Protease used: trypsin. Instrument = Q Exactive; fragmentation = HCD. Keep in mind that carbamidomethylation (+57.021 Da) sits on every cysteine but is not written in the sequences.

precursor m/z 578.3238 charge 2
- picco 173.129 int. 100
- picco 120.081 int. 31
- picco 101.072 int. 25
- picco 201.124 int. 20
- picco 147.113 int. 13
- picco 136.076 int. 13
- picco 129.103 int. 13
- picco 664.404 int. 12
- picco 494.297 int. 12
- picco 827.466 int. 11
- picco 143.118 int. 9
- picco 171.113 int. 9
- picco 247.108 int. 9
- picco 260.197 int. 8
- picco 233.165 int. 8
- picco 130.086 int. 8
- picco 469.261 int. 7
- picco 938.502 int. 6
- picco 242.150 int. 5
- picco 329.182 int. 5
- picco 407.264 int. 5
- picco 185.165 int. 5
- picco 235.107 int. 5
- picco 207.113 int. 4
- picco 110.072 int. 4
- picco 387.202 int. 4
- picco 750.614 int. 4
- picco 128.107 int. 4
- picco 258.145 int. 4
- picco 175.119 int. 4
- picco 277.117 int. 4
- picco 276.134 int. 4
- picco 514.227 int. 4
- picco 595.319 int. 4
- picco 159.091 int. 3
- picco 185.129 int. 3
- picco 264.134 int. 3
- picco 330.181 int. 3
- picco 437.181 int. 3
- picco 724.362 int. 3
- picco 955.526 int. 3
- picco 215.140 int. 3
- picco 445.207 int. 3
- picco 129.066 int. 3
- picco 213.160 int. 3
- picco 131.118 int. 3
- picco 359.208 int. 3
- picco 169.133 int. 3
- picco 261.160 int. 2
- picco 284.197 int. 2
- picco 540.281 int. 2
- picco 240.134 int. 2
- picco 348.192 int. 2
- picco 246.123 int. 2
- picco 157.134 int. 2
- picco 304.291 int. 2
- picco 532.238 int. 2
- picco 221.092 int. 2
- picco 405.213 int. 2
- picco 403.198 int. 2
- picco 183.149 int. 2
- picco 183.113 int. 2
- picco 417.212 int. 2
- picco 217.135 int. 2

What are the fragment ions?
  173.129 a2
  120.081 F immonium
  101.072 Q immonium
  201.124 b2
  147.113 y1
  136.076 Y immonium
  129.103 y1-18
  664.404 y6
  494.297 y4
  827.466 y7
  143.118 int GL-28
  171.113 int GL
  260.197 y2
  233.165 int FI-28
  130.086 y1-17
  469.261 y8-18^2
  938.502 y8-17
  242.150 int LQ
  329.182 b3
  407.264 y3
  235.107 int SF
  207.113 int SF-28
  258.145 int GLS
  330.181 int LSF-18
  955.526 y8
  261.160 int FI
  240.134 int GLS-18
  348.192 int LSF
  532.238 b5-17
  221.092 int YG
  405.213 int LQY
  183.113 b2-18

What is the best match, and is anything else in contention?
1. SLQYGLSFIK	99%

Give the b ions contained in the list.
b2 and b3.

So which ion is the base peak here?
You are looking at a2 at m/z 173.129, which corresponds to the first 2 residues (SL), charge 1+, minus CO.